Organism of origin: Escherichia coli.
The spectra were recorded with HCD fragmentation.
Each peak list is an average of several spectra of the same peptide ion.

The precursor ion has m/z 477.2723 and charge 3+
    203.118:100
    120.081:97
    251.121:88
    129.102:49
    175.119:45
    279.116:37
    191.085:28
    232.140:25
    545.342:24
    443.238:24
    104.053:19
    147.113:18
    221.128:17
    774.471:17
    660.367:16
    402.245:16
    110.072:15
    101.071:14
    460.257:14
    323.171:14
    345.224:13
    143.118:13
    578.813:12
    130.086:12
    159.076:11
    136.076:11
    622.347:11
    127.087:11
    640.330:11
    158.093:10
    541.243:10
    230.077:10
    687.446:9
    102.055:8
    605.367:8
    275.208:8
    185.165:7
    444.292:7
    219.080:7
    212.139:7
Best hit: RRTGWLDTVAVR - 99%
Calculated monoisotopic mass: 1428.7950 Da | Protein match: Adenylosuccinate synthetase (purA, P0A7D4) | Protein's organism: Escherichia coli | Order not shown by the fragments: R1-L6
Fragment annotation:
m/z 175.119: y1
m/z 345.224: y3
m/z 444.292: y4
m/z 545.342: y5
m/z 660.367: y6
m/z 443.238: b7²⁺
m/z 578.813: b10²⁺
m/z 158.093: y1-NH3
m/z 640.330: b5-NH3